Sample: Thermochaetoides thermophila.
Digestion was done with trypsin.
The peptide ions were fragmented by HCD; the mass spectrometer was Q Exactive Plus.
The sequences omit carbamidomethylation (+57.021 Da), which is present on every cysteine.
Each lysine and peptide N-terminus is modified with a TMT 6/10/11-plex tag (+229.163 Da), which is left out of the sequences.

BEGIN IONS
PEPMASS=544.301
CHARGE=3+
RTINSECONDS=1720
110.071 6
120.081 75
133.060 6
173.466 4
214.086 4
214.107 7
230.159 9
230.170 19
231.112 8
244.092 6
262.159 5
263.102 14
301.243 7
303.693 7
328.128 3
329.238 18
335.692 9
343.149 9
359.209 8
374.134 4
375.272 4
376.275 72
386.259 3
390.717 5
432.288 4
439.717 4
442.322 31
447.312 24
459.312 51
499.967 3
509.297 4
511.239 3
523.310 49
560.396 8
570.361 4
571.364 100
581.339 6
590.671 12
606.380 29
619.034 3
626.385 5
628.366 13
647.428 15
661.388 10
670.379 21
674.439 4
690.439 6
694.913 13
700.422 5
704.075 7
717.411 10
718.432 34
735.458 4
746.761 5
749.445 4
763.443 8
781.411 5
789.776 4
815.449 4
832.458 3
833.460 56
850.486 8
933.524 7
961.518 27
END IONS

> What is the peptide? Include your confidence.
VLEFDQFM(ox)K
Probability: 99%
Close rivals: none

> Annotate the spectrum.
120.08 → imm. F
230.16 → y2-CH4SO++
230.17 → intact tag
244.09 → internal-DQ
262.16 → y2++
263.10 → internal-FD
301.24 → a1
303.69 → y3-CH4SO++
329.24 → b1
335.69 → y3++
376.28 → y1
442.32 → b2
459.31 → y2-CH4SO
523.31 → y2
571.36 → b3
606.38 → y3-CH4SO
670.38 → y3
690.44 → a4
700.42 → b4-H2O
718.43 → b4
781.41 → y4-NH3
815.45 → b5-H2O
833.46 → b5
933.52 → a6
961.52 → b6

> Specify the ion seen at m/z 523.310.
Ion y2 is the peak at m/z 523.310: the last 2 residues (MK), charge 1+.